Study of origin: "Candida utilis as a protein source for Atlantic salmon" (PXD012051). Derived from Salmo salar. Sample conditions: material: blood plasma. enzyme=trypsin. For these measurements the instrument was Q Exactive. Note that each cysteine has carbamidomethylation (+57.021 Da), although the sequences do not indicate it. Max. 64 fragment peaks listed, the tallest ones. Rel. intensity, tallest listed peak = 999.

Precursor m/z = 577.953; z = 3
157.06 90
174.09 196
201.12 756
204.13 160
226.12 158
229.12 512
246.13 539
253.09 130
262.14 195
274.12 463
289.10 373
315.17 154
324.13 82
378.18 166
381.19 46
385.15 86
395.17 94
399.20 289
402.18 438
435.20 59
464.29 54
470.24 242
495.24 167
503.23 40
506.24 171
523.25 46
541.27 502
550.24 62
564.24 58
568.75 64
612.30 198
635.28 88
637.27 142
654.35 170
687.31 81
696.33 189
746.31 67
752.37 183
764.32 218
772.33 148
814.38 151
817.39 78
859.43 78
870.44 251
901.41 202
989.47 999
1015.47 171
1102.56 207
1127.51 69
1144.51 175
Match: VEICQLPKEEGACAK [99%]
Explained intensity: 45%
Protein match: Collagen alpha-3(VI) chain isoform X1 (LOC106581666, A0A1S3NVS2)
Residues: 2891-2905
Protein's organism: Salmo salar
Precursor neutral mass: 1730.837 Da
Peak assignments: a2 201.12; b2 229.12; int. GAC 289.10; y3 378.18; int. ICQ 402.18; y9^2 495.24; y5 506.24; int. PKEEGA 612.30; y6 635.28; y12-NH3^2 687.31; y7-H2O 746.31; y13^2 752.37; y7 764.32; y9 989.47; y10 1102.56